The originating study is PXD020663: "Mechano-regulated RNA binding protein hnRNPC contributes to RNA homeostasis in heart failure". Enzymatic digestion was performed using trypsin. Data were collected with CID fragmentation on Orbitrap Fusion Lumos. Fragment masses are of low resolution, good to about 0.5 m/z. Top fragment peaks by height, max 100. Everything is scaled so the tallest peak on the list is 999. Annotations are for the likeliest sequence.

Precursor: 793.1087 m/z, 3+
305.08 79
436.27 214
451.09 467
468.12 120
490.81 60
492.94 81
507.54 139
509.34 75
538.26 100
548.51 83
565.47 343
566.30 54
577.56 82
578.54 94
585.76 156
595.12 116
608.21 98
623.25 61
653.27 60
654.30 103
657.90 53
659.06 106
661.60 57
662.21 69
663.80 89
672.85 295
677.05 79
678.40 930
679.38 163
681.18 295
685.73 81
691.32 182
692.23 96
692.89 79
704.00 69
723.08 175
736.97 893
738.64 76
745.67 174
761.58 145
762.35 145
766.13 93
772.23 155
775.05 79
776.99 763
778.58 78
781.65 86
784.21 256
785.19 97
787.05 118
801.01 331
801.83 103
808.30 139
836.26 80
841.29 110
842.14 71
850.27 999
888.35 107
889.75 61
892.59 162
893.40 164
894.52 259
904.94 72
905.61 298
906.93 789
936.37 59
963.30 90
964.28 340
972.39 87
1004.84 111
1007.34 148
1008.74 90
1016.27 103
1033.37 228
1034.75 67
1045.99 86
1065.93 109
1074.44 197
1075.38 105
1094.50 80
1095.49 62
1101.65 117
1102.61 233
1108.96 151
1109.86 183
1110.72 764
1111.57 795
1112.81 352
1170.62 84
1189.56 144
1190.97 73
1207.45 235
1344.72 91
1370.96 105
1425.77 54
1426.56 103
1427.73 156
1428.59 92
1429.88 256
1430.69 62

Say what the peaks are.
451.09: y1, 565.47: y2, 678.40: y3, 905.61: y5, 1170.62: y7, 685.73: y9++, 936.37: y14++, 436.27: b1, 608.21: b3, 808.30: b5, 1007.34: b7, 1094.50: b8, 1207.45: b9, 1344.72: b10, 672.85: b10++, 736.97: b11++, 801.01: b12++, 906.93: b14++, 964.28: b15++, 677.05: y9-H2O++, 850.27: y12++ or b13++, 566.30: y2 M+1, 1095.49: b8 M+1

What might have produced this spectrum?
  (tmtpro)-MATAEAQSLHQQVLNK(tmtpro) [confident, 99%]